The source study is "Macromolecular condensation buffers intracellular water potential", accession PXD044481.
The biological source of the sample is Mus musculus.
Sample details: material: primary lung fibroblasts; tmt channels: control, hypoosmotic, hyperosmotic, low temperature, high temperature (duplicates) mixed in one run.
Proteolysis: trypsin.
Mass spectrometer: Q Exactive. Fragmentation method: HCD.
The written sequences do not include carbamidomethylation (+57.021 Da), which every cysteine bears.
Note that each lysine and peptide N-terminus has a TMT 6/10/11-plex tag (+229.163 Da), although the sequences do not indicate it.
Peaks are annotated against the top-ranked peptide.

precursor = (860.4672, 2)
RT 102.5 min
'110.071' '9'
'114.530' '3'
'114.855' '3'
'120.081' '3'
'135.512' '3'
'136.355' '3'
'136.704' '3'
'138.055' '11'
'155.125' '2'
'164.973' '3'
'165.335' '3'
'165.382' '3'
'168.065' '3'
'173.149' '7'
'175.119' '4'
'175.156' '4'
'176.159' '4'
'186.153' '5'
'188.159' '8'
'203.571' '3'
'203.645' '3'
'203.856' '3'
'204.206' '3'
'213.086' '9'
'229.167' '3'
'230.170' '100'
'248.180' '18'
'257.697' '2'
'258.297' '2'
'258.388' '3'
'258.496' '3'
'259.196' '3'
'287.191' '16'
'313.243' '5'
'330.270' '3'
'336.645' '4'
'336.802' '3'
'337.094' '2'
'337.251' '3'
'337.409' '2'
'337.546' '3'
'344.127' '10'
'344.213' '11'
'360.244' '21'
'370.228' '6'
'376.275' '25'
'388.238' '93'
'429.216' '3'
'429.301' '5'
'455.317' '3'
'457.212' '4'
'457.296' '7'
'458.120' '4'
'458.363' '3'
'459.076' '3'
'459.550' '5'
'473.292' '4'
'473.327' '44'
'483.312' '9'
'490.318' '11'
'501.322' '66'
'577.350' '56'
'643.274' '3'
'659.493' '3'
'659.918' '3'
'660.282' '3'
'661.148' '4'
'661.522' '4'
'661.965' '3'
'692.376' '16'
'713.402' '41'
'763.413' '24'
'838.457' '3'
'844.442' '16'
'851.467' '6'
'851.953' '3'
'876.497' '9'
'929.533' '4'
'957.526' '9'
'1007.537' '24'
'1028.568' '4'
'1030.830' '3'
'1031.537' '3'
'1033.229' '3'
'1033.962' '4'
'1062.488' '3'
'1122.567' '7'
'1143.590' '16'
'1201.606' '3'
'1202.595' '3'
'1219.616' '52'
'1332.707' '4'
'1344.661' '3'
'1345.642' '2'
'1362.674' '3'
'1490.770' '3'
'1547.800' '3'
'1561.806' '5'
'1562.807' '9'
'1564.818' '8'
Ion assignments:
int PD 213.086
intact tag 230.170
a1 259.196
b1 287.191
int PDM 344.127
a2 360.244
b2-H2O 370.228
y1 376.275
b2 388.238
int IPDM 457.212
y2-NH3 473.292
a3 473.327
b3-H2O 483.312
y2 490.318
b3 501.322
y3 577.350
int PDMIAD 643.274
y4 692.376
b5 713.402
y5 763.413
b6 844.442
precursor-H2O++ 851.467
precursor-NH3++ 851.953
y6 876.497
a7 929.533
b7 957.526
y7 1007.537
b8 1028.568
y8 1122.567
b9 1143.590
y9-H2O 1201.606
y9-NH3 1202.595
y9 1219.616
y10 1332.707
b11 1344.661
Candidates, best first:
#1 GTIPDMIADSNK, high, 99%
Formula: C68[13C]8H128N16[15N]2O24S
Mass error: -4.7 ppm
Intensity explained: 73%
Backbone bonds with an ion: 11 of 11
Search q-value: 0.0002
Protein: NEDD8-activating enzyme E1 regulatory subunit (Nae1, Q8VBW6)
Neutral mass: 1718.920 Da